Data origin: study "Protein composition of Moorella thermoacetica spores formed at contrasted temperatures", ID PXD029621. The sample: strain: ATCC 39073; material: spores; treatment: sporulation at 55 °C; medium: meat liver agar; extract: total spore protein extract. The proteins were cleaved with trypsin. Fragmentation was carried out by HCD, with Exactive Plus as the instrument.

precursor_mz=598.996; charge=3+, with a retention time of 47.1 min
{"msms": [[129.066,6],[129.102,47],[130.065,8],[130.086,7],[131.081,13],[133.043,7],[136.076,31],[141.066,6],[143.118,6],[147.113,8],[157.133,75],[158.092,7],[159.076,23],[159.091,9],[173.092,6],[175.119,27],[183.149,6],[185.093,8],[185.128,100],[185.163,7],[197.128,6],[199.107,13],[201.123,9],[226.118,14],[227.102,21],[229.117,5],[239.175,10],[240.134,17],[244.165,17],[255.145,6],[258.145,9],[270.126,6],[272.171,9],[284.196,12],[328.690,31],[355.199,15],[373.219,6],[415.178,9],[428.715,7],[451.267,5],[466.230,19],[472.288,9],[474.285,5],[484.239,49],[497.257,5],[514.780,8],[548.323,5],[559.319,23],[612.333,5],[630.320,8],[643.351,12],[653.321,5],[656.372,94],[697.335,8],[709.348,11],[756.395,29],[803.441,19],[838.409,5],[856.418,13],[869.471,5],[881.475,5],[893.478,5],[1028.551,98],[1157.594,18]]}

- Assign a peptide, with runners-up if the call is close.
  ALVPEKEPQFPSVTPR [high]

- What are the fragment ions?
  175.12 [y1], 272.17 [y2], 373.22 [y3], 472.29 [y4], 559.32 [y5], 656.37 [y6], 328.69 [y6++], 803.44 [y7], 1028.55 [y9], 514.78 [y9++], 1157.59 [y10], 643.35 [y11++], 756.40 [y13++], 185.13 [b2], 284.20 [b3], 158.09 [y1-NH3], 255.15 [y2-NH3], 157.13 [a2], 185.09 [PS internal], 197.13 [VP internal], 199.11 [TP internal], 201.12 [VT internal], 226.12 [PQ internal], 227.10 [PE internal], 240.13 [EK-H2O internal], 258.15 [EK internal], 355.20 [PEK internal], 484.24 [PEKE internal], 709.35 [PEKEPQ internal]

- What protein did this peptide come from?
  NADH dehydrogenase (Ubiquinone), 30 kDa subunit (Moth_2186, Q2RGG4), residues 99 to 114; the same sequence is also encoded elsewhere (other genes: 1).

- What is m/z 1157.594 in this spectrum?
  m/z 1157.594 is y10: the last 10 residues (EPQFPSVTPR), charge 1+.